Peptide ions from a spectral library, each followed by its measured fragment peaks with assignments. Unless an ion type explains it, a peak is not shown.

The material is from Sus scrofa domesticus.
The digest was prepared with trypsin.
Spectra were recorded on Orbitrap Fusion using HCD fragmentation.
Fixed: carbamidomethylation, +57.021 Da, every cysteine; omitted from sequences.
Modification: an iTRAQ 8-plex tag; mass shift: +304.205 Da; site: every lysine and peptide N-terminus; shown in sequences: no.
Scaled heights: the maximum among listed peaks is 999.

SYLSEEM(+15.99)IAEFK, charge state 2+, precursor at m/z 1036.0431
136.076	80	imm(Y)
364.246	99	a1
392.240	999	b1
451.314	902	y1
527.309	480	a2
537.295	369	b2-H2O
555.304	893	b2
598.383	722	y2
640.394	298	a3
668.388	897	b3
709.415	84	y3-H2O
727.426	378	y3
737.411	198	b4-H2O
755.420	364	b4
798.463	453	y4
856.474	115	a5
866.454	131	b5-H2O
884.463	461	b5
911.547	140	y5
985.511	143	a6
994.586	172	y6-CH4SO
1004.047	504	precursor-CH4SO++
1013.506	686	b6
1096.544	500	b7-CH4SO
1123.625	97	y7-CH4SO
1160.541	258	b7
1209.626	221	b8-CH4SO
1273.626	72	b8
1280.665	154	b9-CH4SO
1339.701	154	y9-CH4SO
1409.703	136	b10-CH4SO
Certainty: firm, 99%